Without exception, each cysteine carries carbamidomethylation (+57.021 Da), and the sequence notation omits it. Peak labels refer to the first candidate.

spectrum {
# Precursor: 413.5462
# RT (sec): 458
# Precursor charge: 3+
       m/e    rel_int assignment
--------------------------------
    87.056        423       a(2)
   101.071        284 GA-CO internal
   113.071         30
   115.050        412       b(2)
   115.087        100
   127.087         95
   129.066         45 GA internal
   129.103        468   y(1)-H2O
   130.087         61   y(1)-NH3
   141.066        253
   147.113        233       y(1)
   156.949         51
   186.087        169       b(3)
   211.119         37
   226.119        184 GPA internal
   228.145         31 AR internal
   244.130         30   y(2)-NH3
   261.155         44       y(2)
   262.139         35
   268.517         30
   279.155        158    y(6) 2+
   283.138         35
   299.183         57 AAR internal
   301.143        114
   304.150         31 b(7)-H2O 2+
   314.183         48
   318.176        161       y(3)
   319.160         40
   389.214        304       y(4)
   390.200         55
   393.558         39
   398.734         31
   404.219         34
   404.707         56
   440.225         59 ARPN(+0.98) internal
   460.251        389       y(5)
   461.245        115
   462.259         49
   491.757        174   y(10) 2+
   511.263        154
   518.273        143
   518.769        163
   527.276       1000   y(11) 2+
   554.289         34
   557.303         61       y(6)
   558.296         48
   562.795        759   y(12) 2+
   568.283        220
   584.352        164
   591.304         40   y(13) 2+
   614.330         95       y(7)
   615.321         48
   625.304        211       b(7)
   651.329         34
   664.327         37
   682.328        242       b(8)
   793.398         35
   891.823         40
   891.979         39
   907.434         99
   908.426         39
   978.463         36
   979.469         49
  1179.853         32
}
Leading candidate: GGAARPN(+0.98)GPAAGNK
Confidence in the match: good, 90%
PTMs: deamidation on N7; Calculated monoisotopic mass: 1237.6163 Da; Precursor mass error: +0.3 ppm; Backbone bonds with an ion: 11 of 13; Order not shown by the fragments: R5-N7

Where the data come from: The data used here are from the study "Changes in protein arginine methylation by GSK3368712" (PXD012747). Source species: Homo sapiens. Protease used: trypsin. Peptides were fragmented with HCD.